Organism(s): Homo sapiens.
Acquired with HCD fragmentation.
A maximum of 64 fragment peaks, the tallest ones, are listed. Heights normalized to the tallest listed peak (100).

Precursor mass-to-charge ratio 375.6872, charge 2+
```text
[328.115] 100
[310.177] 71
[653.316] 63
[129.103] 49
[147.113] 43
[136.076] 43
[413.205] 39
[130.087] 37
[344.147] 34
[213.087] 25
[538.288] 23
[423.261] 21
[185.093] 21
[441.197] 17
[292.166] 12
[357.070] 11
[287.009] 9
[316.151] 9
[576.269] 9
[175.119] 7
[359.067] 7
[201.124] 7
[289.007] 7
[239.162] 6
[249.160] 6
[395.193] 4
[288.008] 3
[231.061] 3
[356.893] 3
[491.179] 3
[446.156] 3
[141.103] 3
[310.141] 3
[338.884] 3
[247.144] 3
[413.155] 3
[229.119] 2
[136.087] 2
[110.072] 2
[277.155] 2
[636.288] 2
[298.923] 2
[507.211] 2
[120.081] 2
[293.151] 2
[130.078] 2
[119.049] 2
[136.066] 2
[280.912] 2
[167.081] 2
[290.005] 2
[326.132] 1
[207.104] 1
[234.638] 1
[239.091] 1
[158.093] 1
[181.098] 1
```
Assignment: PN[Deamidated]DIYK - 0.50; PN[Deamidated]DLYK - 0.50
Observed mass: 749.360 Da
Identified fragments (best match): {"y1": 147.113, "y2": 310.177, "y3": 423.261, "y4": 538.288, "y5": 653.316, "b2": 213.087, "b3": 328.115, "b4": 441.197, "y1-H2O": 129.103, "y1-NH3": 130.087, "y2-H2O": 292.166, "y2-NH3": 293.151, "y5-NH3": 636.288, "a2": 185.093, "a4": 413.205, "internal DI-CO": 201.124, "internal DI": 229.119, "internal N[Deamidated]D": 231.061, "internal IY-CO": 249.160, "internal IY": 277.155, "internal N[Deamidated]DI": 344.147, "internal N[Deamidated]DIY": 507.211, "Y immonium": 136.076}